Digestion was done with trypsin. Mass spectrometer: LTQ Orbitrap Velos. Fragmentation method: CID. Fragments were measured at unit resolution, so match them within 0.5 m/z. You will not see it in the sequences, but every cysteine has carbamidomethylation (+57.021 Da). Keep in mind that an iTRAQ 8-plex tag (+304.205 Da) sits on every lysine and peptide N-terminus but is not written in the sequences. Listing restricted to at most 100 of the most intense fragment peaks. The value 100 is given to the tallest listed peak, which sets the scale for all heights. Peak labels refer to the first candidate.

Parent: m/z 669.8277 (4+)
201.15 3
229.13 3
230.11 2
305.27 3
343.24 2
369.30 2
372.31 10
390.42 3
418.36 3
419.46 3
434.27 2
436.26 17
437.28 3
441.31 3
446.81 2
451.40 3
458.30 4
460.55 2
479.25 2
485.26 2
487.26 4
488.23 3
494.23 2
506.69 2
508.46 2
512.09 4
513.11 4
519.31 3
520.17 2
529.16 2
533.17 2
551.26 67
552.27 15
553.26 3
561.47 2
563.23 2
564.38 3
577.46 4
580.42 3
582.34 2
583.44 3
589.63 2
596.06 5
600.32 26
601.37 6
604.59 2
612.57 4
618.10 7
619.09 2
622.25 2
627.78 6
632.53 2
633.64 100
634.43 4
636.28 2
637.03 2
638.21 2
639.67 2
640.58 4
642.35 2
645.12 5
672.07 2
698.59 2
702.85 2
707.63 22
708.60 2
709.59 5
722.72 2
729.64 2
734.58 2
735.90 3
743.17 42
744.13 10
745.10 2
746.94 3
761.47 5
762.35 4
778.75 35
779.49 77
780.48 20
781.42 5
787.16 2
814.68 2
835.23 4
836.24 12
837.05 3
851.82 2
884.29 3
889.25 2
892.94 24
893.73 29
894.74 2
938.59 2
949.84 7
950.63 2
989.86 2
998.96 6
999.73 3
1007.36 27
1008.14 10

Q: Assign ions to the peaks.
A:
* 418.36 = b1
* 436.26 = y3
* 437.28 = y3 M+1
* 551.26 = y4
* 552.27 = y4 M+1
* 707.63 = b9^2+
* 743.17 = b10^2+
* 778.75 = b11^2+
* 779.49 = y6
* 780.48 = y6 M+1
* 836.24 = b12^2+
* 892.94 = b13^2+
* 1007.36 = b15^2+

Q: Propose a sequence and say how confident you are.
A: ISEAYREM[Oxidation]LAADNLDIDNM[Oxidation]R (0.99)

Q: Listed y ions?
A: y3, y4 and y6.

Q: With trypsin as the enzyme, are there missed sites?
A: Yes, 1; the enzyme did not cut after R6.